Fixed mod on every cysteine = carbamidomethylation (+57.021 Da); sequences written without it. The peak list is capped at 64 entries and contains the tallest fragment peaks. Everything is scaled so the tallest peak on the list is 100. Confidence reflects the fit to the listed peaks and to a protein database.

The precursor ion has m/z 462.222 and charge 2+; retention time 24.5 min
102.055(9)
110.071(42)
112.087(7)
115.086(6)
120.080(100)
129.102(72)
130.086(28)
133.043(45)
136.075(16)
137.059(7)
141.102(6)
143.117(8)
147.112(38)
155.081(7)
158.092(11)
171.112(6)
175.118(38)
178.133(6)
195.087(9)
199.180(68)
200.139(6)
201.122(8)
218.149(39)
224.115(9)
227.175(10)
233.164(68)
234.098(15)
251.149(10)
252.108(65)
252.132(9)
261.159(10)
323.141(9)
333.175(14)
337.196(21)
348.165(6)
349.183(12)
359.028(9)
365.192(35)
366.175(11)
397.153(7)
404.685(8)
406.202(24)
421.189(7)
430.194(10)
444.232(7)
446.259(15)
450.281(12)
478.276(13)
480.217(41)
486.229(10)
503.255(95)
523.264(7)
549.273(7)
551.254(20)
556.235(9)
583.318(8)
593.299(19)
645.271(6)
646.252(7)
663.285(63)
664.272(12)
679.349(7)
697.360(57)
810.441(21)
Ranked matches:
- FICPGSSR, 0.98
Formula: C39H62N12O12S
Monoisotopic mass: 922.4331 Da
Backbone bonds with an ion: 5 of 7
Protein: Hemopexin (HPX, P02790)
Location: 364-371
Organism: Homo sapiens
Measured neutral mass: 922.429 Da
Termini: one end was not made by the enzyme
Fragment matches:
ion	m/z
immonium R-NH3	112.087
immonium F	120.080
immonium C(cam)	133.043
y1-NH3	158.092
y1	175.118
a2	233.164
y5²⁺	252.132
b2	261.159
y6-H2O²⁺	323.141
y3	349.183
y4	406.202
b3	421.189
y5-NH3	486.229
y5	503.255
y6-H2O	645.271
y6	663.285

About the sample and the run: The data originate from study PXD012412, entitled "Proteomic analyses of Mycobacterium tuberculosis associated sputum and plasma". Species in the dataset: Mycobacterium tuberculosis and Homo sapiens. Conditions of this sample: extract: FASP tryptic digest. Enzyme: trypsin. Instrument = Q Exactive; fragmentation = HCD.